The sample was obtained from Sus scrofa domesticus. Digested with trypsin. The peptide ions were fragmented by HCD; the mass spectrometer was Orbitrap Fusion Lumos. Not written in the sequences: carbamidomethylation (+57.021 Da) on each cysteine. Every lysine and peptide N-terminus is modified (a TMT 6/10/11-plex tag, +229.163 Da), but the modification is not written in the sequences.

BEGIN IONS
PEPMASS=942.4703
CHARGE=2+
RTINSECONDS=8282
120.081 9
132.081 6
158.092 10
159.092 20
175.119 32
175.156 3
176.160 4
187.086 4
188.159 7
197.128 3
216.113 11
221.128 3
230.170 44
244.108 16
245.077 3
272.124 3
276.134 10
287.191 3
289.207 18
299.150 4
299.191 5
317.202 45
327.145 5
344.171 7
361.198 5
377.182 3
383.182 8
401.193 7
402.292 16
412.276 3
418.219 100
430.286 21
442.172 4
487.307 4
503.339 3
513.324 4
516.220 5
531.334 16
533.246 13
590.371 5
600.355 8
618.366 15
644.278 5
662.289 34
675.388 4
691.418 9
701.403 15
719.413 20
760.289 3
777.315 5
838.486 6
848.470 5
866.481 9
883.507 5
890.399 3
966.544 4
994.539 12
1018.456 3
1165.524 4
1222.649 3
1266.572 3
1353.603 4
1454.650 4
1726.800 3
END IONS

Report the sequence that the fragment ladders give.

At charge 2+, a precursor m/z of 942.4703 gives a neutral mass of 1882.926 Da.

y series, read from the C-terminus, starting from water plus a proton (19.018):
y1 175.119: +156.101 = R
y2 361.198: +186.079 = W
y3 418.219: +57.021 = G
y4 533.246: +115.027 = D
y5 662.289: +129.043 = E
y6 777.315: +115.026 = D
y7 890.399: +113.084 = L/I
y8 1018.456: +128.057 = Q
y9 1165.524: +147.068 = F
y10 1266.572: +101.048 = T
y11 1353.603: +87.031 = S
y12 1454.650: +101.047 = T
From the last y ion to the whole peptide (MH+): 429.28 = a gap that fits L/I + S, or T + V, after taking off the terminal +229.16 (order open)

Start at 1.007 (a proton) and follow the b series from the N-terminus:
b1 317.202: +316.195 = S with the terminal +229.16
b2 430.286: +113.084 = L/I
b3 531.334: +101.048 = T
b4 618.366: +87.032 = S
b5 719.413: +101.047 = T
b6 866.481: +147.068 = F
b7 994.539: +128.058 = Q
b9 1222.649: +228.110 = a gap that fits D + L/I, or E + V, or M + P (order open)

Spectrum assigned to SITSTFQIDEDGWR (calc. 1882.926 Da). The ladders do not distinguish L from I.

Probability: 0.99
Labelled peaks: imm F at 120.081 | y1-NH3 at 158.092 | imm W at 159.092 | y1 at 175.119 | internal-GW-CO at 216.113 | cleaved tag at 230.170 | internal-GW at 244.108 | internal-DE at 245.077 | internal-FQ at 276.134 | a1 at 289.207 | b1 at 317.202 | y2-NH3 at 344.171 | y2 at 361.198 | internal-TFQ at 377.182 | y3-NH3 at 401.193 | a2 at 402.292 | b2-H2O at 412.276 | y3 at 418.219 | b2 at 430.286 | a3 at 503.339 | b3-H2O at 513.324 | y4-NH3 at 516.220 | b3 at 531.334 | y4 at 533.246 | a4 at 590.371 | b4-H2O at 600.355 | b4 at 618.366 | y5-H2O at 644.278 | y5 at 662.289 | a5 at 691.418 | b5-H2O at 701.403 | b5 at 719.413 | y6-NH3 at 760.289 | y6 at 777.315 | a6 at 838.486 | b6-H2O at 848.470 | b6 at 866.481 | y7 at 890.399 | a7 at 966.544 | b7 at 994.539 | y8 at 1018.456 | y9 at 1165.524 | b9 at 1222.649 | y10 at 1266.572 | y11 at 1353.603 | y12 at 1454.650